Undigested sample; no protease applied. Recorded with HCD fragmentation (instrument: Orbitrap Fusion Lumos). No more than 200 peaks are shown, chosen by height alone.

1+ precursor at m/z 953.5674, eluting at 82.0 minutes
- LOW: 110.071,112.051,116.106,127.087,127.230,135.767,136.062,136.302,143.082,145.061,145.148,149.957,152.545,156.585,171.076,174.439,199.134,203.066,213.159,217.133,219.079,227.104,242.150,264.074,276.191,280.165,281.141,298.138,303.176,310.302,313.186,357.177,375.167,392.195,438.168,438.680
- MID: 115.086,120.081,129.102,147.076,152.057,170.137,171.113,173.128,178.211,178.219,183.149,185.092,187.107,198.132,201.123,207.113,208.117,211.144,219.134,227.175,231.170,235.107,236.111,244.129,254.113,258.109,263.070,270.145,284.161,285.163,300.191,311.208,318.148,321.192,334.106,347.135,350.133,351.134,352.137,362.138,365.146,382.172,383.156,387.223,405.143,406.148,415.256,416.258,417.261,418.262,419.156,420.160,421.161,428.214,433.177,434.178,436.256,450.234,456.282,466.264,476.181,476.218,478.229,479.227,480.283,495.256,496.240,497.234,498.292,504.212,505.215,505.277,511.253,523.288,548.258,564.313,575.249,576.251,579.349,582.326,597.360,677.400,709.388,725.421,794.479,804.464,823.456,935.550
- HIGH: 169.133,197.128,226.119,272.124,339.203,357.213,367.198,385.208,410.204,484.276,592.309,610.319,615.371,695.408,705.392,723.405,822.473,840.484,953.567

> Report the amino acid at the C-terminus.
The residue is leucine or isoleucine (L/I).

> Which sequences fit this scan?
LPQPSSIVL, probability 99%

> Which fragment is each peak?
[(231.170, "y2+ +VL"), (615.371, "y6+"), (840.484, "y8+ +PQ"), (211.144, "b2+ +LP"), (339.203, "b3+ +Q"), (436.256, "b4+ +P"), (523.288, "b5+ +S"), (610.319, "b6+ +S"), (723.405, "b7+ +I"), (822.473, "b8+ +V"), (213.159, "y2-H2O+"), (597.360, "y6-H2O+"), (725.421, "y7-H2O+"), (823.456, "y8-NH3+"), (505.277, "b5-H2O+"), (592.309, "b6-H2O+"), (705.392, "b7-H2O+"), (804.464, "b8-H2O+"), (183.149, "a2+"), (311.208, "a3+"), (582.326, "a6+"), (695.408, "a7+"), (794.479, "a8+"), (935.550, "parent-H2O+"), (953.567, "parent+"), (254.113, "PSS-H2O internal"), (272.124, "PSS internal"), (300.191, "SIV internal"), (385.208, "PSSI internal"), (387.223, "SSIV internal"), (410.204, "PQPS internal"), (484.276, "PSSIV internal"), (497.234, "PQPSS internal")]

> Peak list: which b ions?
b2, b3, b4, b5, b6, b7 and b8.